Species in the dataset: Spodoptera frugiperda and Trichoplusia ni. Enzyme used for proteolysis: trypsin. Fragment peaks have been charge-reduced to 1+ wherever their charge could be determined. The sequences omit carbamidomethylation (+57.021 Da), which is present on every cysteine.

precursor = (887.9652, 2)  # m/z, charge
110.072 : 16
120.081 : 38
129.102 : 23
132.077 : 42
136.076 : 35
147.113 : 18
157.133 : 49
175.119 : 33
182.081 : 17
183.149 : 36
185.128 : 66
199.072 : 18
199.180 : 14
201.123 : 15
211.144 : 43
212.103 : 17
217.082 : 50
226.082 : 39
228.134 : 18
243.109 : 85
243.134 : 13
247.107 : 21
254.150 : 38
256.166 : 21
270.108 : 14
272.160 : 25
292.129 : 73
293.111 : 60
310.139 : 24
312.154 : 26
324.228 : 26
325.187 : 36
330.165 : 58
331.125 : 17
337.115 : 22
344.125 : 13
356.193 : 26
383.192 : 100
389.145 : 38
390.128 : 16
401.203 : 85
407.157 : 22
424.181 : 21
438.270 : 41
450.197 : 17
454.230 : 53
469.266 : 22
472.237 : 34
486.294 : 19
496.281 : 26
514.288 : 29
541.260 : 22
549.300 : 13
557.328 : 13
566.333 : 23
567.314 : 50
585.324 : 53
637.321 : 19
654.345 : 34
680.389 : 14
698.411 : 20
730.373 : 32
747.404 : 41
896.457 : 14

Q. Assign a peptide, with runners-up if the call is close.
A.
- ALSEIALSENPLLNQY (confidence 0.99)

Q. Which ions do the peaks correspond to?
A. 182.08 y1 | 310.14 y2 | 424.18 y3 | 747.40 y6 | 185.13 b2 | 272.16 b3 | 401.20 b4 | 514.29 b5 | 585.32 b6 | 698.41 b7 | 292.13 y2-18 | 293.11 y2-17 | 407.16 y3-17 | 730.37 y6-17 | 254.15 b3-18 | 383.19 b4-18 | 496.28 b5-18 | 567.31 b6-18 | 157.13 a2 | 486.29 a5 | 557.33 a6 | 312.15 LSE-18 internal | 324.23 PLL internal | 325.19 NPL internal | 330.17 LSE internal | 331.13 SEN internal | 356.19 LNQ internal | 438.27 NPLL internal | 454.23 ENPL internal | 566.33 PLLNQ internal | 136.08 Y immonium

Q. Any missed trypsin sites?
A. The peptide contains none.

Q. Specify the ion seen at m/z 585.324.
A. That peak, m/z 585.324, is b6: the first 6 residues (ALSEIA), charge 1+.